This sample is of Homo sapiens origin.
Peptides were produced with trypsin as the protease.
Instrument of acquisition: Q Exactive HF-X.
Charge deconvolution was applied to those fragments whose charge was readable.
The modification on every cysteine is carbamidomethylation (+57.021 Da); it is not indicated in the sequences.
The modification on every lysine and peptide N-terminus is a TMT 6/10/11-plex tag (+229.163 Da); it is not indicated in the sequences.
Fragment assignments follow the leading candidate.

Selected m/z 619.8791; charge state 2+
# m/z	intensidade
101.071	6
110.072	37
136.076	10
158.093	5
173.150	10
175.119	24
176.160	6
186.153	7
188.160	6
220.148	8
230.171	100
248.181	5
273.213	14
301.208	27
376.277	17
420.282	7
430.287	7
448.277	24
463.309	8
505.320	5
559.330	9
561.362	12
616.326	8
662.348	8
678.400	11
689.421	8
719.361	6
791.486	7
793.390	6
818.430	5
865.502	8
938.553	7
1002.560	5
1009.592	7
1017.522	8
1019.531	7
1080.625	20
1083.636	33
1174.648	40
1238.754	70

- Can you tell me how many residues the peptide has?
  Residue count: 7.

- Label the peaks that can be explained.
  376.277 = y1 | 463.309 = y2 | 678.400 = y4 | 791.486 = y5 | 938.553 = y6 | 301.208 = b1 | 448.277 = b2 | 561.362 = b3 | 689.421 = b4 | 273.213 = a1 | 420.282 = a2 | 1238.754 = prec | 101.071 = imm Q | 230.171 = tag ion

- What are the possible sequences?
  AFIQSSK
ID confidence: 0.99

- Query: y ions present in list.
  y1, y2, y4, y5 and y6.

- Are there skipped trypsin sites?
  No missed cleavages.

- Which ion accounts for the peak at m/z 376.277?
  Ion: y1. m/z: 376.277. Corresponds to the last residue (K), charge 1+.